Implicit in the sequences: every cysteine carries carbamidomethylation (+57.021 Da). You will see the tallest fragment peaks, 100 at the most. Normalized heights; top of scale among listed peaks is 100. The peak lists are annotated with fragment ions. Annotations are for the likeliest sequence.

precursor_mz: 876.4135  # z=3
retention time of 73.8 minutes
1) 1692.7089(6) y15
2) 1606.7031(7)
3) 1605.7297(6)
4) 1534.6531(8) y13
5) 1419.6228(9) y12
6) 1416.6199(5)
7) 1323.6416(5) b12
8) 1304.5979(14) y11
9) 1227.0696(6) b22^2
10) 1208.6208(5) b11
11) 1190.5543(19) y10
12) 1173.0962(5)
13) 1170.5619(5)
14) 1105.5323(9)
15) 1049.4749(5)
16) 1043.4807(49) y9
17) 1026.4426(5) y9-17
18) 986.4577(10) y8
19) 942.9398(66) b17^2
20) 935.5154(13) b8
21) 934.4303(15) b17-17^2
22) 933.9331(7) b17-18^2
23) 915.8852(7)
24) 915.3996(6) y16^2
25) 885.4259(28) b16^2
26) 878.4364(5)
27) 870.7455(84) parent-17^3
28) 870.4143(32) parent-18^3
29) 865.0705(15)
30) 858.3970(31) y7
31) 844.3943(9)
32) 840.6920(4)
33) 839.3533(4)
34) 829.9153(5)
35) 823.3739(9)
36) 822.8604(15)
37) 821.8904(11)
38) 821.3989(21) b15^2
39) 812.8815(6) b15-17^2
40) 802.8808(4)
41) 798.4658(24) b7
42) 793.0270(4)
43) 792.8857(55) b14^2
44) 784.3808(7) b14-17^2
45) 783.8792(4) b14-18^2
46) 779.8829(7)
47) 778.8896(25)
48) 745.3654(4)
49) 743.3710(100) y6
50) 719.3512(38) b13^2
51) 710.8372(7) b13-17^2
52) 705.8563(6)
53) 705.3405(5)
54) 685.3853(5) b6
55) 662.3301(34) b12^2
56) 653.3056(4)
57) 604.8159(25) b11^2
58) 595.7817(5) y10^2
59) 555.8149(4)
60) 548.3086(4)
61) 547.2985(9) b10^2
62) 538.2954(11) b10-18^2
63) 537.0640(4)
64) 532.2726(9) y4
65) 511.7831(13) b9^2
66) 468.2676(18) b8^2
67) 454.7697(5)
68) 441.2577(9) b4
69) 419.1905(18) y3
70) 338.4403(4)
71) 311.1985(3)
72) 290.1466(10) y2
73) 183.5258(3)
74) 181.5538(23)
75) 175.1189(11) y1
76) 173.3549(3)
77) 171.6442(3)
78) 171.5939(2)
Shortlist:
1. GNLRPFIHSADDNFGQDPNIEDR 99%
Mass error: +1.0 ppm; Share of listed intensity explained: 78%; Bonds covered: 17 of 22; Protein match: Signal-transducing adaptor protein 1 (Stap1, Q9JM90); Protein positions: 264-286; Taxon: Mus musculus; Order taken from the database: G1-R4, P5-F6, P18-N19

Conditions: Material from Mus musculus was analysed. The sample: strain: immortalized bone-marrow-derived macrophages (iBMDM); material: cells; genotype: wild type; treatment: Pam3CSK4 priming then transfected Kdo2-lipid A (double stimulation); time: 6 h priming then 24 h transfection. Proteolysis: trypsin. The instrument was LTQ Orbitrap Elite, and the fragmentation method was HCD.